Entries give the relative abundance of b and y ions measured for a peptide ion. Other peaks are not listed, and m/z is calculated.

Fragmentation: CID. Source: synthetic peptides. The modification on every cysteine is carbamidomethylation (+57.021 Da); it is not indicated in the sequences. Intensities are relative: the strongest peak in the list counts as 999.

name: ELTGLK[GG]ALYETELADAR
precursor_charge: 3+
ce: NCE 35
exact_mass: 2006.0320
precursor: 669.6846
mass: [243.134, 246.156, 273.156, 337.677, 344.182, 361.183, 378.716, 388.201, 401.203, 414.235, 432.220, 452.722, 470.777, 514.287, 534.254, 545.304, 552.308, 590.796, 616.830, 626.314, 674.347, 731.875, 747.383, 756.425, 775.394, 788.417, 803.925, 823.935, 827.462, 832.436, 881.449, 882.960, 904.437, 916.967, 939.502, 940.546, 1067.500, 1103.609, 1232.652]
I: [50, 230, 10, 10, 50, 470, 20, 100, 10, 20, 999, 50, 30, 140, 280, 879, 50, 110, 70, 130, 40, 150, 420, 80, 400, 390, 80, 180, 80, 200, 100, 310, 200, 30, 20, 160, 80, 50, 30]
annotation: ["b2", "y2", "y5²⁺", "y6²⁺", "b3", "y3", "b6²⁺", "y7²⁺", "b4", "b7²⁺", "y4", "y8²⁺", "b8²⁺", "b5", "y9²⁺", "y5", "b9²⁺", "y10²⁺", "b10²⁺", "y11²⁺", "y6", "b12²⁺", "y12²⁺", "b6", "y7", "b13²⁺", "y13²⁺", "b14²⁺", "b7", "y14²⁺", "b15²⁺", "y15²⁺", "y8", "b16²⁺", "y16²⁺", "b8", "y9", "b9", "b10"]

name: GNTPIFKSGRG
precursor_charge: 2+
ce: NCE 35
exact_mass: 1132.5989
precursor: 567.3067
mass: [273.119, 289.162, 326.182, 376.194, 382.724, 423.229, 431.251, 451.740, 481.775, 483.256, 504.289, 529.791, 538.796, 651.357, 764.441, 845.452, 861.494]
I: [90, 30, 20, 230, 10, 40, 999, 10, 230, 10, 240, 70, 30, 270, 60, 20, 460]
annotation: ["b3", "y3", "y6²⁺", "y4", "y7²⁺", "b8²⁺", "y8²⁺", "b9²⁺", "y9²⁺", "b5", "y5", "b10²⁺", "y10²⁺", "y6", "y7", "b8", "y8"]

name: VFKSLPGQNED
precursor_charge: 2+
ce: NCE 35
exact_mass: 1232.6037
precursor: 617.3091
mass: [247.144, 263.087, 375.239, 377.130, 429.248, 462.271, 486.269, 494.241, 550.790, 562.210, 567.775, 575.355, 659.263, 672.408, 772.347, 857.488, 859.379, 971.531, 987.474]
I: [40, 10, 40, 30, 20, 30, 50, 30, 160, 40, 50, 649, 999, 40, 30, 80, 120, 30, 110]
annotation: ["b2", "y2", "b3", "y3", "b8²⁺", "b4", "b9²⁺", "y9²⁺", "b10²⁺", "y5", "y10²⁺", "b5", "y6", "b6", "y7", "b8", "y8", "b9", "y9"]

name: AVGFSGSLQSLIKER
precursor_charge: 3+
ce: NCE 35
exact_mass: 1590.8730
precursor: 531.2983
mass: [171.113, 375.203, 565.830, 609.346, 682.880, 711.391]
I: [40, 20, 40, 110, 30, 999]
annotation: ["b2", "b4", "y10²⁺", "y11²⁺", "y12²⁺", "y13²⁺"]

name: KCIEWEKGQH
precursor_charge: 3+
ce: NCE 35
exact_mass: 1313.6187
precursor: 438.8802
mass: [156.077, 235.130, 289.133, 299.651, 341.157, 359.173, 392.690, 402.217, 423.694, 457.212, 469.252, 513.754, 516.253, 531.260, 580.282, 593.769, 598.294, 717.339, 784.374, 846.381, 913.416, 1031.498]
I: [204, 20, 143, 41, 122, 20, 285, 61, 347, 102, 143, 204, 20, 102, 163, 999, 122, 41, 41, 61, 41, 41]
annotation: ["y1", "y4²⁺", "b2", "y5²⁺", "y3", "b5²⁺", "y6²⁺", "b3", "b6²⁺", "y7²⁺", "y4", "y8²⁺", "b8²⁺", "b4", "b9²⁺", "y9²⁺", "y5", "b5", "y6", "b6", "y7", "b8"]

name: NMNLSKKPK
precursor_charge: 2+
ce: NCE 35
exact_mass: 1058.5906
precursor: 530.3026
mass: [244.166, 246.091, 344.676, 350.739, 360.134, 372.261, 407.761, 457.250, 473.218, 500.355, 560.250, 587.388, 688.345, 700.472, 814.515, 816.440, 913.492, 945.555]
I: [579, 579, 90, 20, 450, 390, 440, 150, 839, 220, 180, 819, 150, 500, 999, 989, 60, 20]
annotation: ["y2", "b2", "b6²⁺", "y6²⁺", "b3", "y3", "y7²⁺", "b8²⁺", "b4", "y4", "b5", "y5", "b6", "y6", "y7", "b7", "b8", "y8"]

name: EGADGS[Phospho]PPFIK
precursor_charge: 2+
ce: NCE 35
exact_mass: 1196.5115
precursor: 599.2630
mass: [187.071, 258.108, 260.197, 301.189, 373.135, 384.688, 407.265, 413.199, 430.157, 470.712, 504.318, 506.231, 534.742, 694.208, 768.369, 791.261, 825.391, 938.329, 940.418, 1011.455, 1051.413, 1068.476]
I: [90, 150, 270, 40, 200, 20, 260, 210, 80, 320, 999, 260, 130, 70, 430, 20, 490, 20, 190, 40, 100, 90]
annotation: ["b2", "b3", "y2", "y5²⁺", "b4", "y6²⁺", "y3", "y7²⁺", "b5", "y8²⁺", "y4", "y9²⁺", "y10²⁺", "b7", "y6", "b8", "y7", "b9", "y8", "y9", "b10", "y10"]

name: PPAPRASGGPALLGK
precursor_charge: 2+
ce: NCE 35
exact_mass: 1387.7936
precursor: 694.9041
mass: [204.134, 266.150, 317.218, 339.190, 367.701, 396.212, 430.302, 444.738, 480.257, 501.340, 513.806, 519.304, 536.799, 562.333, 590.341, 593.341, 597.851, 598.392, 621.851, 646.378, 655.414, 677.373, 712.435, 734.394, 791.416, 799.467, 870.504, 888.469, 959.506, 1026.605, 1072.590, 1123.658, 1185.674, 1194.695, 1242.695, 1291.748]
I: [100, 120, 330, 30, 20, 70, 140, 60, 599, 40, 10, 60, 919, 130, 60, 809, 130, 250, 330, 999, 80, 340, 40, 70, 170, 40, 90, 20, 420, 10, 729, 140, 579, 80, 150, 60]
annotation: ["y2", "b3", "y3", "b7²⁺", "b8²⁺", "b9²⁺", "y4", "b10²⁺", "b11²⁺", "y5", "y11²⁺", "b5", "b12²⁺", "y12²⁺", "b6", "b13²⁺", "y13²⁺", "y6", "b14²⁺", "y14²⁺", "y7", "b7", "y8", "b8", "b9", "y9", "y10", "b10", "b11", "y11", "b12", "y12", "b13", "y13", "b14", "y14"]

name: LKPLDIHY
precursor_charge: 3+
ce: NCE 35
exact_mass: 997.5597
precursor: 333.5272
mass: [182.081, 216.616, 226.665, 242.186, 274.129, 284.179, 319.140, 379.198, 409.250, 432.224, 443.245, 547.251, 567.350]
I: [90, 20, 30, 50, 40, 150, 50, 380, 130, 200, 999, 190, 20]
annotation: ["y1", "y3²⁺", "b4²⁺", "b2", "y4²⁺", "b5²⁺", "y2", "y6²⁺", "b7²⁺", "y3", "y7²⁺", "y4", "b5"]